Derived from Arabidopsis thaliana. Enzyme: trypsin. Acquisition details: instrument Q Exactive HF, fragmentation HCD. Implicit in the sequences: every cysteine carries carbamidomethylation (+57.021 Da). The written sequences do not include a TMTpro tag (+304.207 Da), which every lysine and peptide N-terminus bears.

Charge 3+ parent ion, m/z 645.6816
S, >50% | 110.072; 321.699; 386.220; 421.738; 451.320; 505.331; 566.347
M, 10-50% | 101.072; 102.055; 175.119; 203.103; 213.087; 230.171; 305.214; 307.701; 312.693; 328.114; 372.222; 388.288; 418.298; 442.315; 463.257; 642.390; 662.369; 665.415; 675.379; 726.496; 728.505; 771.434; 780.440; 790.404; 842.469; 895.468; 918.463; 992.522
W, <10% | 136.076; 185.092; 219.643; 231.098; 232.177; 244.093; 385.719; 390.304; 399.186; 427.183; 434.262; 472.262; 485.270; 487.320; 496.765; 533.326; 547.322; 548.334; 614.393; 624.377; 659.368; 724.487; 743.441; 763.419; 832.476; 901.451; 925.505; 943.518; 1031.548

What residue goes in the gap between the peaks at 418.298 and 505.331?
It works out to 87.033, which fits serine (S) (residue mass 87.032).

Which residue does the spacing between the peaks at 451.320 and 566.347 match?
A residue mass of 115.027, that of aspartate (D), matches the observed gap of 115.027.

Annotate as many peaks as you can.
386.220 [b4^2] | 110.072 [H immonium] | 321.699 [b3^2] | 505.331 [b2] | 451.320 [y1] | 566.347 [y2] | 421.738 [b5^2] | 328.114 [internal PDD] | 992.522 [y6] | 305.214 [intact tag] | 418.298 [b1] | 463.257 [b6-18^2] | 642.390 [b3] | 771.434 [b4] | 665.415 [y3] | 780.440 [y4] | 102.055 [E immonium] | 895.468 [y5] | 312.693 [b3-18^2] | 842.469 [b5] | 213.087 [internal PD] | 614.393 [a3] | 185.092 [internal PD-28] | 399.186 [internal EATP] | 487.320 [b2-18] | 763.419 [y4-17] | 472.262 [b6^2] | 943.518 [b6] | 390.304 [a1] | 925.505 [b6-18] | 548.334 [y2-18] | 496.765 [y6^2] | 427.183 [internal PDDV] | 624.377 [b3-18] | 743.441 [a4]

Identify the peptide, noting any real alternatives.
{"LSHEATPDDVDK": "confident"}

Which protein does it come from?
DNA replication licensing factor MCM5 (MCM5, O80786), residues 623 to 634 (other genes whose proteins hold it: 3).

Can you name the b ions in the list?
b1, b2, b3, b4, b5 and b6.

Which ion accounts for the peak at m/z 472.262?
m/z 472.262 is labelled b6^2, which refers to the first 6 residues (LSHEAT), charge 2+.

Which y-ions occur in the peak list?
y1, y2, y3, y4, y5 and y6.